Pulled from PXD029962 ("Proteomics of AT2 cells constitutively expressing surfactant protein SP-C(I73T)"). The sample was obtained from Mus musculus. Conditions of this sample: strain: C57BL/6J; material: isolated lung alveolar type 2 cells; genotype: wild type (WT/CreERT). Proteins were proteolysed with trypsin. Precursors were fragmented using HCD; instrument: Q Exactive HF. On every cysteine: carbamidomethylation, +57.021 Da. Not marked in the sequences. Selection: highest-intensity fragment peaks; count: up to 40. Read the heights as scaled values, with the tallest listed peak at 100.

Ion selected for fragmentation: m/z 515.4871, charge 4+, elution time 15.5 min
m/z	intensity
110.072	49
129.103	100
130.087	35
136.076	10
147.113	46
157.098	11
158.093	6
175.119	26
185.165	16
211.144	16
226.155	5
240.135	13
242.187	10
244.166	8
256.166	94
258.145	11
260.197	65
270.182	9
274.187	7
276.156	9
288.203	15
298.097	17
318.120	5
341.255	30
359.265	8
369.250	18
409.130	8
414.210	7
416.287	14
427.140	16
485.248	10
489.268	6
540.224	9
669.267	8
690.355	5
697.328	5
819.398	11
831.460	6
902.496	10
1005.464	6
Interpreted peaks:
y1 +K	147.11
y4 +ENV	489.27
y8	1005.46
b2 +HC	298.10
b3 +E	427.14
b4 +L	540.22
b5 +E	669.27
y1-H2O	129.10
y1-NH3	130.09
b3-H2O	409.13
imm. H	110.07
imm. Y	136.08
Suggested sequence: HCELEQEKYDTHENVK
Match confidence: 90%
Other contenders: n/a
PTMs: only the fixed ones | Elemental formula: C86H131N25O32S | Calculated mass: 2057.9113 Da | Bonds covered: 7 of 15 | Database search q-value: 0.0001 | Protein: Rab-like protein 2A (Rabl2, E9Q9D5) | Position in protein: 8-23 | Organism: Mus musculus | Order not fixed by the main ion series: H1-C2, Q6-K8, Y9-H12, E13-V15